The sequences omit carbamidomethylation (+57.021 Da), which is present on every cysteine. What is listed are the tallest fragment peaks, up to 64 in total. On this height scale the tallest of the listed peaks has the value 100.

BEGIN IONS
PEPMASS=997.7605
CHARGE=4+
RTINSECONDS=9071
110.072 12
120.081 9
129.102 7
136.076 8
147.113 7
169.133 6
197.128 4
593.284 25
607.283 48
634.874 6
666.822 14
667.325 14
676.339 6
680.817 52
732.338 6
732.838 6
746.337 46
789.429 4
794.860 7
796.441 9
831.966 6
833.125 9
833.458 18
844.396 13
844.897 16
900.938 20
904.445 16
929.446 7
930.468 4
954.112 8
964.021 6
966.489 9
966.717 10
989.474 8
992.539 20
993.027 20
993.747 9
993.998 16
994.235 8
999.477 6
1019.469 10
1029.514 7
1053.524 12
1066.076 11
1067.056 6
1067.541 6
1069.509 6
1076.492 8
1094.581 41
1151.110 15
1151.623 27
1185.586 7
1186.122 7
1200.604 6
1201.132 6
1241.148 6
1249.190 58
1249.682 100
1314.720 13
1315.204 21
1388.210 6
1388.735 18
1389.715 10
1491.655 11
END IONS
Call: YQRVELN[Deamidated]DGHFMPVLGFGTYAPPEVPRNRAVEVTK
Reliability: near certain
Other candidates: n/a
Calculated mass: 3987.0101 Da | Error: +0.7 ppm | Backbone bonds with an ion: 18 of 34 | Protein's organism: Homo sapiens
Explained peaks: 110.072 is immonium H, 120.081 is immonium F, 129.102 is y1-H2O+, 136.076 is immonium Y, 147.113 is y1+, 169.133 is int PV-CO, 197.128 is int PV, 607.283 is b10++, 634.874 is y11++, 676.339 is b5+, 680.817 is b11++, 746.337 is b12++, 789.429 is b6+, 794.860 is b13++, 796.441 is y14++, 831.966 is y15++, 833.125 is y23+++, 833.458 is y23+++ M+1, 844.396 is b14++, 844.897 is b14++ M+1, 900.938 is b15++, 904.445 is b7+, 929.446 is b16++, 964.021 is y17++, 992.539 is y18++, 993.998 is b17-H2O++, 1019.469 is b8+, 1066.076 is y19++, 1076.492 is b9+, 1094.581 is y20++, 1151.110 is y21++, 1249.190 is y23++, 1249.682 is y23++ M+1, 1314.720 is y24++, 1388.210 is y25++, 1491.655 is b12+

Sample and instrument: organism=Homo sapiens. Conditions of this sample: method: Q Exactive, LC-MS/MS. Enzyme: trypsin. Fragmentation by HCD.